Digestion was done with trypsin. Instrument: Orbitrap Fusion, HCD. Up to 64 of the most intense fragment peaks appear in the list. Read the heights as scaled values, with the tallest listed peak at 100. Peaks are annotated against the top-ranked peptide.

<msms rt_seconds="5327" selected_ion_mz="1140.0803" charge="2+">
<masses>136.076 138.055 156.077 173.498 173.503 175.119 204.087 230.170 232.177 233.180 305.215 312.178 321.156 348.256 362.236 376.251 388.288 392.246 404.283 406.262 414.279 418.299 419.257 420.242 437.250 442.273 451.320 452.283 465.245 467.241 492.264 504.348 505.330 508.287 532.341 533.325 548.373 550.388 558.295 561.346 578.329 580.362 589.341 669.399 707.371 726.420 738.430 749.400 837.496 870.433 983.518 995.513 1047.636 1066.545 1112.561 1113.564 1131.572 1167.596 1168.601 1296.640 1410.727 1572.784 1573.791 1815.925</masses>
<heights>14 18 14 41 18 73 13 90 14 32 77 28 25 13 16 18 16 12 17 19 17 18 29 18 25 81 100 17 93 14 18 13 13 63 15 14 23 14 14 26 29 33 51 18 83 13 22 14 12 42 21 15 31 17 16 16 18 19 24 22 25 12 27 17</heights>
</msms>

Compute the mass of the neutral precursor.
Applying (m/z − 1.00728) × 2 yields 2278.146 Da.

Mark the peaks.
y1 +R 175.119; y4 +GIY 508.287; y9 995.513; y11 +AT 1167.596; y12 +E 1296.640; y14 +YI 1572.784; b1 +(+304.21)-C(+57.02) 465.245; b2 +I 578.329; b3 +E 707.371; b4 +Y 870.433; b5 +I 983.518; b6 +E 1112.561; y2-NH3 321.156; a1 437.250; precursor-NH3++ 1131.572; imm. Y 136.076; intact tag 305.215; b6 M+1 1113.564; y11 M+1 1168.601

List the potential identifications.
(+304.21)-C(+57.02)IEYIEATGLSTEGIYR
How sure: confident
Close rivals: -